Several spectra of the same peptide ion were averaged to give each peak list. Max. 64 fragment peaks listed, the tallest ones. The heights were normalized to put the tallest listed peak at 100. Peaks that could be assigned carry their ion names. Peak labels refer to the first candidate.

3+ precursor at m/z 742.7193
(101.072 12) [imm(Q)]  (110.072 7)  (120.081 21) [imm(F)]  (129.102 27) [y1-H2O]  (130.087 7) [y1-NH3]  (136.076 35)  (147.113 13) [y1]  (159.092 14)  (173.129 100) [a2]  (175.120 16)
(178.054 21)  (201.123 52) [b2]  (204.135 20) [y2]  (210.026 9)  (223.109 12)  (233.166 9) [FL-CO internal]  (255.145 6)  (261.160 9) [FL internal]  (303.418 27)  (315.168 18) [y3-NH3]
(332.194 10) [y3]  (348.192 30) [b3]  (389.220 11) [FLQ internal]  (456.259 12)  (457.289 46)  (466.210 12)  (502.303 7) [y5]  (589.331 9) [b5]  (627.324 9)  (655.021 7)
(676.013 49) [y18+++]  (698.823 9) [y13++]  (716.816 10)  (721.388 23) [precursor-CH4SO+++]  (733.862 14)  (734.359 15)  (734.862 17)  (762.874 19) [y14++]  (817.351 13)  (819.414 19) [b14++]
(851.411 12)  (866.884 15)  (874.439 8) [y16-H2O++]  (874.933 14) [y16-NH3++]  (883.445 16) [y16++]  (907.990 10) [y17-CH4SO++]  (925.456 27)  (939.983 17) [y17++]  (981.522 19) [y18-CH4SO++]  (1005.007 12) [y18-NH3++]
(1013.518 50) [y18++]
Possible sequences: {"TVFLQIKNTSDKDM[Oxidation]SGLQGK": "99%"}
Molecular formula: C95H160N26O33S
Monoisotopic mass: 2225.1362 Da
Matched intensity: 63%
Cleavages seen: 11 of 19
Protein's organism: Escherichia coli

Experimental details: Organism of origin: Escherichia coli. Ion dissociation was performed by HCD.